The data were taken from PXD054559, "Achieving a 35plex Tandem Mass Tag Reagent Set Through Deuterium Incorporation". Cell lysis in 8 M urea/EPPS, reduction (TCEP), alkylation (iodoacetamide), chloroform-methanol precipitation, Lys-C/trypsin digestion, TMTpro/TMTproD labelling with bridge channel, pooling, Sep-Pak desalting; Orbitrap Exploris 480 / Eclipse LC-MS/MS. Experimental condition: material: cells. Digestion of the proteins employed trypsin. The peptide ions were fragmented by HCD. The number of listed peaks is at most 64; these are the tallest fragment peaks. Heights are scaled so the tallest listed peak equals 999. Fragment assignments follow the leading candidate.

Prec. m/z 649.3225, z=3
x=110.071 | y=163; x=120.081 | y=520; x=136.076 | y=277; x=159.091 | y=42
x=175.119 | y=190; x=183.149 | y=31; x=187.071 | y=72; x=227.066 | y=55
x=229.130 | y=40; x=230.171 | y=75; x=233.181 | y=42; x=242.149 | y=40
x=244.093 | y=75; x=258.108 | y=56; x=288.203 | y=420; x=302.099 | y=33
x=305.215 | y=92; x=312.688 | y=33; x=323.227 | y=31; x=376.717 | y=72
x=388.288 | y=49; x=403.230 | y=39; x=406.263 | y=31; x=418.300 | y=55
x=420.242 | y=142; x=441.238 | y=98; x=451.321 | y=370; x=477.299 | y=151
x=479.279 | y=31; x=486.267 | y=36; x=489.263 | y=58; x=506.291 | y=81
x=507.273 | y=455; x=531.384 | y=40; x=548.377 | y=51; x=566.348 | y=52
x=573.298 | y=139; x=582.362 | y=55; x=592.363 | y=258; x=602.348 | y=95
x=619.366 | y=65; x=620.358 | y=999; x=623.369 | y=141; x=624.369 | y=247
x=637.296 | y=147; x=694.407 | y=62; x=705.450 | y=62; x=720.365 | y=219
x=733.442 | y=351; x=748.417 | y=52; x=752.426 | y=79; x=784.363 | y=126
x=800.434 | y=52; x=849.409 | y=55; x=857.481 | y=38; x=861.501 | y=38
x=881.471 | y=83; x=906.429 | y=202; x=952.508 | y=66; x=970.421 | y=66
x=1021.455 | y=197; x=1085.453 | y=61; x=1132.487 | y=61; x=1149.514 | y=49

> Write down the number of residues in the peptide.
It contains 14 residues.

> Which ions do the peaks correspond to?
y1 +R at 175.12, y2 +L at 288.20, y3 +D at 403.23, y5 +SM[Oxidation] at 637.30, y6 +F at 784.36, y8 +GE at 970.42, y9 +D at 1085.45, b1 +[TMTpro]-D at 420.24, b2 +S at 507.27, b3 +L at 620.36, b4 +L at 733.44, b5 +Q at 861.50, y4-CH4SO at 486.27, y5-CH4SO at 573.30, y6-CH4SO at 720.37, y7-CH4SO at 849.41, y8-CH4SO at 906.43, y9-CH4SO at 1021.46, y10-CH4SO at 1149.51, b2-H2O at 489.26, b3-H2O at 602.35, a2 at 479.28, a3 at 592.36, a4 at 705.45, int(GE) at 187.07, int(LQ) at 242.15, int(QD) at 244.09, int(DGE) at 302.10, imm F at 120.08, tag ion at 305.22

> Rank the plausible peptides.
[TMTpro]-DSLLQDGEFSM[Oxidation]DLR
Probability correct: 0.99

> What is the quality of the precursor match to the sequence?
The calculated m/z equals 649.3214; accordingly, the error equals +1.7 ppm.

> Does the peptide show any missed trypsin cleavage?
Missed sites: 0.

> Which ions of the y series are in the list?
y1, y2, y3, y5, y6, y8 and y9.

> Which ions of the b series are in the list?
b1, b2, b3, b4 and b5.